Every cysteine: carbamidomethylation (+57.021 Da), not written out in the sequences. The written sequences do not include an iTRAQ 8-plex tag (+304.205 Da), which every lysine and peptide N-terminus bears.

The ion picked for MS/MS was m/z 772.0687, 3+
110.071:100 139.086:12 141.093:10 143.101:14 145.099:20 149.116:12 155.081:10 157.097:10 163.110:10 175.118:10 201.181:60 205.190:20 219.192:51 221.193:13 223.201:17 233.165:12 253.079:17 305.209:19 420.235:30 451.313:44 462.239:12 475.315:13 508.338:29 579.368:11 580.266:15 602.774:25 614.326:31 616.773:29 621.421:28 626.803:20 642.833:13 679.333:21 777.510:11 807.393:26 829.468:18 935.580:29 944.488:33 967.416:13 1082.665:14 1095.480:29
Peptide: DCVQCQHFGTGVLGK, firm, 99%
Modified residues: only the fixed ones; Elemental formula: C85[13C]14H160N28[15N]2O29S2; Calculated monoisotopic mass: 2313.1819 Da; Error: +1.0 ppm; Intensity explained: 48%; Observed mass: 2313.184 Da; Order not shown by the fragments: G9-T10, G11-V12
Peak assignments: 110.071 [Imm-H] | 451.313 [y1] | 420.235 [b1] | 1095.480 [b6] | 616.773 [b7++] | 508.338 [y2] | 935.580 [y7] | 621.421 [y3] | 807.393 [b4] | 679.333 [b3] | 305.209 [whole tag] | 580.266 [b2] | 967.416 [b5] | 777.510 [y5] | 157.097 [int. GV]

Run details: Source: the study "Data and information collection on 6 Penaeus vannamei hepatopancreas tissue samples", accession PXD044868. Derived from Penaeus vannamei. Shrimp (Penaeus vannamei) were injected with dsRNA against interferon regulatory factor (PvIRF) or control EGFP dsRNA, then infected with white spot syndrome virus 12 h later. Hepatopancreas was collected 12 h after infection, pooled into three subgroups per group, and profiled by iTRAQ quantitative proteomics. Recorded for this sample: material: hepatopancreas; treatment: white spot syndrome virus infection; time: 12 h post infection. Protease: trypsin. Instrument | Q Exactive HF.